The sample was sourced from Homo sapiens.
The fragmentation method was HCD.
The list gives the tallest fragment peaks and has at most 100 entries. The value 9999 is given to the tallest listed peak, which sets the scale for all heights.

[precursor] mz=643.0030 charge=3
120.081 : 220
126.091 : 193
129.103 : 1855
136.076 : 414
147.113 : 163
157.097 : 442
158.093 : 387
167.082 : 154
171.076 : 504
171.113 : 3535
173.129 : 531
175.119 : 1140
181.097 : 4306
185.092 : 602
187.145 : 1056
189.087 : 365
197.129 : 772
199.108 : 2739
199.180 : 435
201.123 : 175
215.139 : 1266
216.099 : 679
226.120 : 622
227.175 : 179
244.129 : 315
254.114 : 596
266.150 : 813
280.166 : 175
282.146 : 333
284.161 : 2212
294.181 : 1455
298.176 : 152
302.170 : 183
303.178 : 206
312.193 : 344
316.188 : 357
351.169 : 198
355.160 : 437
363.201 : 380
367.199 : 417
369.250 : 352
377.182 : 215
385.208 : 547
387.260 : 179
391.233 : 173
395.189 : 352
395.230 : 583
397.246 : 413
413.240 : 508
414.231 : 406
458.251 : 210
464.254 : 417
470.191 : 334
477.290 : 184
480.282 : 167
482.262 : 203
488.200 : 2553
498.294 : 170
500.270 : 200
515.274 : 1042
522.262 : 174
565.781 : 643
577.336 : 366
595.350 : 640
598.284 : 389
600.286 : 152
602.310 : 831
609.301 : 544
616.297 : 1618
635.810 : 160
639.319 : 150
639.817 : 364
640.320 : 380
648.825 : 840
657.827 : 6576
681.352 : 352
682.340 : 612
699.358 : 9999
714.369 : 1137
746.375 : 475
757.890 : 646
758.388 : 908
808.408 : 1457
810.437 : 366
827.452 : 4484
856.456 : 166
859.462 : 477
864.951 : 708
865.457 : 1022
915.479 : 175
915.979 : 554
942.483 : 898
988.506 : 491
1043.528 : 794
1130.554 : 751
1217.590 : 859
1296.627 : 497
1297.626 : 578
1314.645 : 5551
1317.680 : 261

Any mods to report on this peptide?
No modification to report.

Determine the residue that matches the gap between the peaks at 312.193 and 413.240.
A gap of 101.047 fits threonine (T), residue mass 101.048.

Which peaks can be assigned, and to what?
  175.119 y1
  458.251 y3
  515.274 y4
  602.310 y5
  699.358 y6
  827.452 y7
  414.231 y7 2+
  942.483 y8
  1043.528 y9
  1130.554 y10
  565.781 y10 2+
  1217.590 y11
  609.301 y11 2+
  1314.645 y12
  657.827 y12 2+
  714.369 y13 2+
  757.890 y14 2+
  808.408 y15 2+
  864.951 y16 2+
  915.479 y17 2+
  199.108 b2
  312.193 b3
  413.240 b4
  500.270 b5
  158.093 y1-NH3
  681.352 y6-H2O
  1296.627 y12-H2O
  1297.626 y12-NH3
  648.825 y12-H2O 2+
  181.097 b2-H2O
  294.181 b3-H2O
  395.230 b4-H2O
  482.262 b5-H2O
  595.350 b6-H2O
  171.113 a2
  157.097 PS-CO internal
  167.082 PS-H2O internal
  171.076 TS-H2O internal
  173.129 SL-CO internal
  185.092 PS internal
  187.145 TL-CO internal
  189.087 TS internal
  197.129 TL-H2O internal
  201.123 SL internal
  215.139 TL internal
  244.129 DK internal
  280.166 SLP-H2O internal
  284.161 LTS-H2O internal
  298.176 SLP internal
  302.170 LTS internal
  316.188 TLT internal
  385.208 SLPS internal
  488.200 PSSTD internal
  616.297 PSSTDK internal
  758.388 y14 2+ M+1
  865.457 y16 2+ M+1

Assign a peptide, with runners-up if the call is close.
PTLTSLPSSTDKPSGPWR
Certainty: 0.99

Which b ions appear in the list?
b2, b3, b4 and b5.

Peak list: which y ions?
y1, y3, y4, y5, y6, y7, y8, y9, y10, y11, y12, y13, y14, y15, y16 and y17.